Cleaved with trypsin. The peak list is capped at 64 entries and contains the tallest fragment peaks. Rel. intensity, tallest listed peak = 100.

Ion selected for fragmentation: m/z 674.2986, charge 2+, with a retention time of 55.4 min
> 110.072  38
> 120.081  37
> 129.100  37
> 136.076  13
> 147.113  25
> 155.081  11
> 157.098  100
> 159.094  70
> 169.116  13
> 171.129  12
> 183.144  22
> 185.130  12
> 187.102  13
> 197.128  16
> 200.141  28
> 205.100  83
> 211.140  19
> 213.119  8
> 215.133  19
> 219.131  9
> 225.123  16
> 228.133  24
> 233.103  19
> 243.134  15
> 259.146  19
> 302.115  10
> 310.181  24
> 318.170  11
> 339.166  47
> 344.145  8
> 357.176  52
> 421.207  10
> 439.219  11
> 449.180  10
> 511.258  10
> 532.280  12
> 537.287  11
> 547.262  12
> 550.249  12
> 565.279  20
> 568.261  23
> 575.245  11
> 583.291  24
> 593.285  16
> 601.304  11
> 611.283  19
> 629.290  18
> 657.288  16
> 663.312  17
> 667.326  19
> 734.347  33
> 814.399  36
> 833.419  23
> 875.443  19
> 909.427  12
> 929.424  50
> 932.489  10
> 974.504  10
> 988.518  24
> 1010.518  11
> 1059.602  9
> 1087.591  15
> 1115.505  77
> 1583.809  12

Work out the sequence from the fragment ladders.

Precursor m/z = 674.2986, charge = 2+, neutral mass = 1346.583 Da.

y ions: C-terminus first, starting mass water plus a proton (19.018):
y1 147.113: +128.095 = K
y3 439.219: +292.106 = perhaps E + Y (order unknown)
y4 568.261: +129.042 = E
y5 667.326: +99.065 = V
y6 814.399: +147.073 = F
y7 929.424: +115.025 = D
y8 1115.505: +186.081 = W
Subtracting the last y ion from MH+: 232.08 = perhaps M + T (order unknown)

So far the sequence reads <232.08>WDFVE<292.106>K, with masses in place of the unread parts.

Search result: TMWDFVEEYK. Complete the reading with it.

232.08: TM, 232.088 by calculation
292.106: EY, 292.106 by calculation
Whole peptide: calculated 1346.585 Da, measured 1346.583.

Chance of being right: 99%
Assigned peaks:
205.100,a2
1115.505,y8
159.094,imm(W)
929.424,y7
120.081,imm(F)
814.399,y6
147.113,y1
568.261,y4
667.326,y5
136.076,imm(Y)
550.249,y4-18
439.219,y3
421.207,y3-18
449.180,int WDF